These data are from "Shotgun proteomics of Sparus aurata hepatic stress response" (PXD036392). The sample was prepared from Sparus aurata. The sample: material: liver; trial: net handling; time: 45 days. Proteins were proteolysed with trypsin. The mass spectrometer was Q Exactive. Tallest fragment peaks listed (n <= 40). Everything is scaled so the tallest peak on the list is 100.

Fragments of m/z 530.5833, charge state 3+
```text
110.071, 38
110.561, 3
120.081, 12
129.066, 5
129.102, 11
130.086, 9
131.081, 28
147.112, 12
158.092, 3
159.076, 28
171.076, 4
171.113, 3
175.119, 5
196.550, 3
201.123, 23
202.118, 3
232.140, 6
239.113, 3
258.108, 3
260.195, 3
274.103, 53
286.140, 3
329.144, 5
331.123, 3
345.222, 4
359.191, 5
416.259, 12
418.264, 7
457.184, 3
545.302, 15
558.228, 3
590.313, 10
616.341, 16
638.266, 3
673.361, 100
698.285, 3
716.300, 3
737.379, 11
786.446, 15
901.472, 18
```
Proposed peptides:
1. NTHESFHFGDTGLK | very likely
Modifications: none | Chemical formula: C70H100N20O23 | Mass error: +0.7 ppm | Explained intensity: 40% | Bonds covered: 6 of 13
Assignments:
110.071 → imm. H
120.081 → imm. F
129.102 → y(1)-H2O
130.086 → y(1)-NH3
147.112 → y(1)
201.123 → y(4)-NH3++
260.195 → y(2)
274.103 → internal GDT
331.123 → internal GDTG
418.264 → y(4)
457.184 → internal HFGD
590.313 → y(6)
698.285 → b(6)-H2O
716.300 → b(6)
737.379 → y(7)